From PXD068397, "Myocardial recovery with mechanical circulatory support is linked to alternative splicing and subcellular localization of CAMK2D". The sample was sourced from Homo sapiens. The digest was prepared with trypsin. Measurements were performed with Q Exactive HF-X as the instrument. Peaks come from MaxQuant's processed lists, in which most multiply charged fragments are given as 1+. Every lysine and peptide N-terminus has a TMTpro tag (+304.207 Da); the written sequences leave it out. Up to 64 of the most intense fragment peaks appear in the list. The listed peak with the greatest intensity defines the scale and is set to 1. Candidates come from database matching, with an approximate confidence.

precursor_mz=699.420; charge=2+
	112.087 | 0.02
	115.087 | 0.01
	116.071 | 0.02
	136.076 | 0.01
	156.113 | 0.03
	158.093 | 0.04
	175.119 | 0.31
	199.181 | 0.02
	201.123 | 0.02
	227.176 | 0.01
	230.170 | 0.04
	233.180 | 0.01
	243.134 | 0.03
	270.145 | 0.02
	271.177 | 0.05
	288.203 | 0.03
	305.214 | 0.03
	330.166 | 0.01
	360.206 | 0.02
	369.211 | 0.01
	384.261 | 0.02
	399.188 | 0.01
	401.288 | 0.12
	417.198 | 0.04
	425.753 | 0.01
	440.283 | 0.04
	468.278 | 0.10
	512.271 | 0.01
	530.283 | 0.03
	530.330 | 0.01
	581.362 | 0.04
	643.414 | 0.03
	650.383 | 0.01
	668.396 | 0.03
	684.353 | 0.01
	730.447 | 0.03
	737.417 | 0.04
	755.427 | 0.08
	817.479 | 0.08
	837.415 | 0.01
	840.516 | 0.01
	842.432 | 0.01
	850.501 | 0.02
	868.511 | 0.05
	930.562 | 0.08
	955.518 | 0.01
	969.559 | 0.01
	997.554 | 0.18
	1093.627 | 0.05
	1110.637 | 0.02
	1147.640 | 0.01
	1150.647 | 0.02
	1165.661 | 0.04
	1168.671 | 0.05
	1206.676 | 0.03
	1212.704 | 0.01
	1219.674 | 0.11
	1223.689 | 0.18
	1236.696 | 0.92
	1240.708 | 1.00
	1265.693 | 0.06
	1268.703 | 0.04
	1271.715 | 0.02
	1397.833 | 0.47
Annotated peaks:
  175.119 y1
  288.203 y2
  401.288 y3
  530.330 y4
  643.414 y5
  730.447 y6
  817.479 y7
  930.562 y8
  468.278 b1
  581.362 b2
  668.396 b3
  755.427 b4
  868.511 b5
  997.554 b6
  1110.637 b7
  158.093 y1-NH3
  271.177 y2-NH3
  384.261 y3-NH3
  650.383 b3-H2O
  737.417 b4-H2O
  850.501 b5-H2O
  440.283 a1
  840.516 a5
  969.559 a6
  1397.833 precursor
  330.166 SLE internal
  417.198 SSLE internal
  112.087 R-NH3 immonium
  136.076 Y immonium
  305.214 cleaved tag
Proposed sequence: YISSLEILR 99%
Elemental formula: C58[13C]7H109N13[15N]2O18
Share of listed intensity explained: 41%
Protein: Titin (TTN, Q8WZ42)
Location: 4436-4444
Precursor neutral mass: 1396.825 Da
Residues whose order the peaks leave open: none